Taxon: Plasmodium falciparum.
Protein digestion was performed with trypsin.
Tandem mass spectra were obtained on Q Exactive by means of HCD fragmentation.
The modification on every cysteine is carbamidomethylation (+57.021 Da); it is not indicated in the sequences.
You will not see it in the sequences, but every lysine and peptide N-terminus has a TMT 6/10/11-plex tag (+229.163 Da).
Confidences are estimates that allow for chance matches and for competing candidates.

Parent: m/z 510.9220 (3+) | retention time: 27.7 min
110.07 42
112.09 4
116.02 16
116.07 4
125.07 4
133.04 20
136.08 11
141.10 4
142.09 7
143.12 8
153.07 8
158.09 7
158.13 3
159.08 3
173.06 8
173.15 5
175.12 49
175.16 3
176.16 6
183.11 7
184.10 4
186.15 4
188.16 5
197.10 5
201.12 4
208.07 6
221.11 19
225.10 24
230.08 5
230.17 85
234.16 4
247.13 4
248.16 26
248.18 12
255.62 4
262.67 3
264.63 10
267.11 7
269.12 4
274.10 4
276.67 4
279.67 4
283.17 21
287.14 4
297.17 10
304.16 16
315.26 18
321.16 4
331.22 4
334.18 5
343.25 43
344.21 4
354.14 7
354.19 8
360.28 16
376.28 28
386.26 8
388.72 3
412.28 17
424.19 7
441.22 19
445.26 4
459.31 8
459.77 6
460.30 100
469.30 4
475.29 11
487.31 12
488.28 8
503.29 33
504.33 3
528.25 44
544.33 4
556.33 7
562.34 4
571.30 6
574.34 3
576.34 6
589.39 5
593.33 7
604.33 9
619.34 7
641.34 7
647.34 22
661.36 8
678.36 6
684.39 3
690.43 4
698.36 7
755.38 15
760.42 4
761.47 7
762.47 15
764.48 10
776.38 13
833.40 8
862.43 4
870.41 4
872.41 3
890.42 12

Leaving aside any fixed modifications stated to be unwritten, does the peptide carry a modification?
None.

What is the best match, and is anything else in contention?
LCTGDGGLSHER (confidence 0.99)

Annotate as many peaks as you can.
ion	m/z
imm(H)	110.07
imm(R-NH3)	112.09
imm(C(cam))	133.04
y1-NH3	158.09
y1	175.12
y3(2+)	221.11
int. GDG	230.08
tag ion	230.17
y4-H2O(2+)	255.62
y4(2+)	264.63
int. TGD	274.10
y2-NH3	287.14
y2	304.16
a1	315.26
b1	343.25
int. SHE	354.14
y3-NH3	424.19
y3	441.22
a2	475.29
b2	503.29
y4	528.25
a3	576.34
b3	604.33
y5	641.34
b4	661.36
y6	698.36
y7	755.38
b5	776.38
b6	833.40
a7	862.43
y8	870.41
b7-H2O	872.41
b7	890.42

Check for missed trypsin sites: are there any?
It has none.